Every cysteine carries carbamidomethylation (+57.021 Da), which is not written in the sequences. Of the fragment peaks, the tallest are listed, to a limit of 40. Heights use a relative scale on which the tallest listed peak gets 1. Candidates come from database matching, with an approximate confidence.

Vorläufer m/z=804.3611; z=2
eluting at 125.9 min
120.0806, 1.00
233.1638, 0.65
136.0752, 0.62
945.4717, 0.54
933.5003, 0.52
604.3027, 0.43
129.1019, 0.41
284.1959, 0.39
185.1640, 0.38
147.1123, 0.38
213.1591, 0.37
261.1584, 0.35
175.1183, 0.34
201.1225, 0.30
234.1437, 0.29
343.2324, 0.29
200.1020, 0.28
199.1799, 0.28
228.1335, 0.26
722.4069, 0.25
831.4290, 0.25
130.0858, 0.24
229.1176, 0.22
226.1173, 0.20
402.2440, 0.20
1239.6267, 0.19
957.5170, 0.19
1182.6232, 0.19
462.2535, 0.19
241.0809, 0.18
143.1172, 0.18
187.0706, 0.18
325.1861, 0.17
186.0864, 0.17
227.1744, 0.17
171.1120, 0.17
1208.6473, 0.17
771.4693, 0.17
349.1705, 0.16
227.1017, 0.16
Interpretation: EGEEDDPLNFLDSK [good]
PTMs: none | Elemental formula: C68H102N16O29 | Error: +4.8 ppm | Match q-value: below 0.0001 | Protein match: Ribosomal RNA processing 12 homolog (RRP12, A0A671YEZ1) | Position in protein: 1107-1120 | Organism: Sparus aurata | Observed mass: 1606.708 Da
Assigned peaks:
120.0806 imm. F
129.1019 y1-H2O
130.0858 y1-NH3
147.1123 y1
187.0706 b2
234.1437 y2
325.1861 internal PLN
349.1705 y3
462.2535 y4
933.5003 y8

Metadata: Species sampled: Sparus aurata. Recorded for this sample: material: skin mucus; treatment: repeated net-handling. Proteolysis was carried out with trypsin. The spectra were recorded on Q Exactive.